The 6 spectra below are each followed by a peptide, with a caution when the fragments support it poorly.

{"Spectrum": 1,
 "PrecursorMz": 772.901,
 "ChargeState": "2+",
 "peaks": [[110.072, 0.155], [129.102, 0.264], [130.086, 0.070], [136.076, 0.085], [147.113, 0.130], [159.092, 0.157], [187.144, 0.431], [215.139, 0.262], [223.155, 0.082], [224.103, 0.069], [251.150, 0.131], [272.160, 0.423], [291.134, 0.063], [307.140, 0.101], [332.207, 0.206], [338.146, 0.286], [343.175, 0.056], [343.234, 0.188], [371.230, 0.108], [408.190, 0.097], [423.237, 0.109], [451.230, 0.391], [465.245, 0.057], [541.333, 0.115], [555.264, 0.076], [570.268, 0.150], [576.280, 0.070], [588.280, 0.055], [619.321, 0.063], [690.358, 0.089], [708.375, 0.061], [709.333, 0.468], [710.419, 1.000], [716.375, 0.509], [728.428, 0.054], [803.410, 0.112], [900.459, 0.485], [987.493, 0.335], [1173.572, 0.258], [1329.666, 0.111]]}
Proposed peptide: TIGVWSPSPPSC[+57.0215]KK at M+1 (99%)
Elemental formula: C69H110N18O20S; Intensity explained: 52%; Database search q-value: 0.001; Observed mass: 1543.787 Da (M+1 peak)
Fragment assignments: 129.102 y1-18, 130.086 y1-17, 147.113 y1, 159.092 immonium W, 187.144 a2, 215.139 b2, 272.160 b3, 343.175 internal GVW, 343.234 a4, 371.230 b4, 570.268 internal PPSC[+57.0215]K, 619.321 y5, 716.375 y6, 803.410 y7, 900.459 y8, 987.493 y9, 1173.572 y10, 1329.666 y12

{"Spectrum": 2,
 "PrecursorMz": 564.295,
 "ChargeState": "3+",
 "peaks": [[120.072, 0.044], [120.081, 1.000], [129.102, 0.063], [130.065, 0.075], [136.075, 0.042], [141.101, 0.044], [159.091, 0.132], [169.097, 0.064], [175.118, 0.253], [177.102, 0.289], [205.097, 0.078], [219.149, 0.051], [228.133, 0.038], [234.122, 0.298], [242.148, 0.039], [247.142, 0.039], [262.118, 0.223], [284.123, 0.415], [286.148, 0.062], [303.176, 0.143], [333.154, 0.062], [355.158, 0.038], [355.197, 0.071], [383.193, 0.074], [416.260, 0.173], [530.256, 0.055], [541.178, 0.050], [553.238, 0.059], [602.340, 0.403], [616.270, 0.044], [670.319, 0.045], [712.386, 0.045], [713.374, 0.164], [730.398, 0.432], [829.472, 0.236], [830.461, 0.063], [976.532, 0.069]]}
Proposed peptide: [+57.0215]-GFAPADVFVQWLQR (70%) or another sequence or form (30%)
Observed mass: 1689.863 Da
Fragment assignments: 120.081 immonium F, 141.101 internal AP-28, 159.091 immonium W, 169.097 internal AP, 175.118 y1, 219.149 internal VF-28, 228.133 internal VQ, 234.122 a2, 242.148 internal LQ, 247.142 internal VF, 262.118 b2, 284.123 internal PAD, 286.148 y2-17, 303.176 y2, 333.154 b3, 355.158 internal APAD, 383.193 internal PADV, 416.260 y3, 530.256 internal PADVF, 602.340 y4, 616.270 b6, 713.374 y5-17, 730.398 y5, 829.472 y6, 976.532 y7

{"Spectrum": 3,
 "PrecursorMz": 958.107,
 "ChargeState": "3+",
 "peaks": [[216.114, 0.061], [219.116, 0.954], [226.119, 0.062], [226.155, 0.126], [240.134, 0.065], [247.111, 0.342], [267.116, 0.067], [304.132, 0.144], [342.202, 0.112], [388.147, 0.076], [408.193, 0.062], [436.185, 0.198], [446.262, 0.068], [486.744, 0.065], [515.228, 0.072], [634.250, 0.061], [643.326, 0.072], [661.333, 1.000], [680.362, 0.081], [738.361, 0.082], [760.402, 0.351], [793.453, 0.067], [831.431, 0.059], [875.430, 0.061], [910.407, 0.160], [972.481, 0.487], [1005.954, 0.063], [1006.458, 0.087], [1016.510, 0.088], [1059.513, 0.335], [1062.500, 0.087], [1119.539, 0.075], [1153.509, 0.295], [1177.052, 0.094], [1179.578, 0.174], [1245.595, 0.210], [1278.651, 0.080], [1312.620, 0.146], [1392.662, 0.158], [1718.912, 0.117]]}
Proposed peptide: M[+15.9949]VGSQDILC[+57.0215]SENKFWSPDVPKC[+57.0215]EK at M+2 (70%) or M[+15.9949]VGSQDILC[+57.0215]SEN[+0.9840]KFWSPDVPKC[+57.0215]EK at M+1 (15%)
Observed mass: 2871.299 Da (M+2 peak)
Fragment assignments under the best match: 219.116 a2, 226.155 internal PK, 240.134 b3-64, 247.111 b2, 304.132 b3, 342.202 internal DIL, 388.147 internal GSQD, 436.185 y3, 486.744 y8(2+), 515.228 internal PKC[+57.0215]E, 634.250 b6, 643.326 y5-18, 661.333 y5, 760.402 y6, 875.430 y7, 972.481 y8, 1005.954 y16(2+), 1006.458 y16(2+) M+1, 1059.513 y9, 1062.500 y17(2+), 1245.595 y10, 1312.620 y22(2+), 1392.662 y11

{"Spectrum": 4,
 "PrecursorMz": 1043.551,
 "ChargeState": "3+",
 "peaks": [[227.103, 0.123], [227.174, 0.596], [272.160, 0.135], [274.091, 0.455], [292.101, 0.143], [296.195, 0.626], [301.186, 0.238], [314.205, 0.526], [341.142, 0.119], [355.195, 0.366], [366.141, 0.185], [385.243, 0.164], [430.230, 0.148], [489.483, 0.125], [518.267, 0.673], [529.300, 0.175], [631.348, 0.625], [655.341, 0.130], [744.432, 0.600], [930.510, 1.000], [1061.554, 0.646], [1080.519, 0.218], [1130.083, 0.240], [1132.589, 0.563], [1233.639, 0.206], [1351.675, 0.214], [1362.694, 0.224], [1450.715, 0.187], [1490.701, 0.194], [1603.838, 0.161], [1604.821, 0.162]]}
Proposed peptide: ILSLAQDQVGGSPEKLQETAMWLLSQQR at M+2 (85%) or another sequence or form (15%)
Elemental formula: C136H224N38O44S; Intensity explained: 73%; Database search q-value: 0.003; Observed mass: 3127.631 Da (M+2 peak)
Fragment assignments: 227.103 internal PE, 227.174 b2, 272.160 internal SLA, 296.195 b3-18, 314.205 b3, 355.195 internal PEK, 385.243 internal LSLA, 518.267 y4, 631.348 y5, 744.432 y6, 930.510 y7, 1061.554 y8, 1132.589 y9, 1233.639 y10, 1362.694 y11, 1450.715 y26(2+), 1603.838 y13

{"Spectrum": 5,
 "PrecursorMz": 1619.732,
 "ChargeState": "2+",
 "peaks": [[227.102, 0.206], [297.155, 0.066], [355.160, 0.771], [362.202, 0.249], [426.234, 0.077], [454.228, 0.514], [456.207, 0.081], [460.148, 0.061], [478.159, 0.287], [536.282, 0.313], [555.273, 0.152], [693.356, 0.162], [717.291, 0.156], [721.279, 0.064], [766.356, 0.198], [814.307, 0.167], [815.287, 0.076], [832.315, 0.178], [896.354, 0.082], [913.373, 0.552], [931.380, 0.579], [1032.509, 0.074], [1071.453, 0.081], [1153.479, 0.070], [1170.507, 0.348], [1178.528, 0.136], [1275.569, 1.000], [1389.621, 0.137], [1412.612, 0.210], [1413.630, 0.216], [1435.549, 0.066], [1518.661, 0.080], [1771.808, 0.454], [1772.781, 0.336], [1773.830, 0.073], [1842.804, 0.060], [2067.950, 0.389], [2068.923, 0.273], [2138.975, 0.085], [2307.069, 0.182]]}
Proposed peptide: C[+57.0215]SETPEQVPAAPQAPGVENPPEADC[+57.0215]MIGTGK at M+1 (90%)
Elemental formula: C134H213N37O50S3; Intensity explained: 78%; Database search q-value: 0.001; Observed mass: 3237.449 Da (M+1 peak)
Fragment assignments: 227.102 internal PE, 297.155 internal APQ, 355.160 internal PEQ, 362.202 y4, 454.228 internal PEQV, 456.207 internal TPEQ, 460.148 b4-18, 478.159 b4, 536.282 internal PAAPQA, 766.356 y7, 814.307 b7-18, 815.287 b7-17, 832.315 b7, 913.373 b8-18, 931.380 b8, 1153.479 b11-17, 1170.507 b11, 1178.528 y11, 1275.569 y12, 1389.621 y13, 1518.661 y14, 1771.808 y17, 1842.804 y18, 2067.950 y20, 2138.975 y21, 2307.069 y23

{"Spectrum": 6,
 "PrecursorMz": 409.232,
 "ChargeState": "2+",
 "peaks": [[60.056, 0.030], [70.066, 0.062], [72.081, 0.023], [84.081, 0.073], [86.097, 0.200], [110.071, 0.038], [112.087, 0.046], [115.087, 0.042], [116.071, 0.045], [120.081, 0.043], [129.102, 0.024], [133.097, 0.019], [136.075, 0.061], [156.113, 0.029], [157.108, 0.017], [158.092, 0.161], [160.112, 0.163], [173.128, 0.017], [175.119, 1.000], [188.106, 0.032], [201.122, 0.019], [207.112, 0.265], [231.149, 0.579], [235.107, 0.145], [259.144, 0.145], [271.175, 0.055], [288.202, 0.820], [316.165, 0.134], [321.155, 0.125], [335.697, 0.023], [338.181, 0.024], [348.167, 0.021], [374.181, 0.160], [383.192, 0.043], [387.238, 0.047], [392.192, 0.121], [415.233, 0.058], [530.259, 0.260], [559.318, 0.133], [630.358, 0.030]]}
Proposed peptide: PGFLDLR (60%) or another sequence or form (40%)
Observed mass: 816.449 Da
Fragment assignments: 70.066 immonium P, 86.097 immonium L/I, 112.087 immonium R-17, 120.081 immonium F, 157.108 y1-18, 158.092 y1-17, 175.119 y1, 271.175 y2-17, 288.202 y2, 387.238 a4, 415.233 b4, 530.259 b5

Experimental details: Cleavage enzyme: trypsin.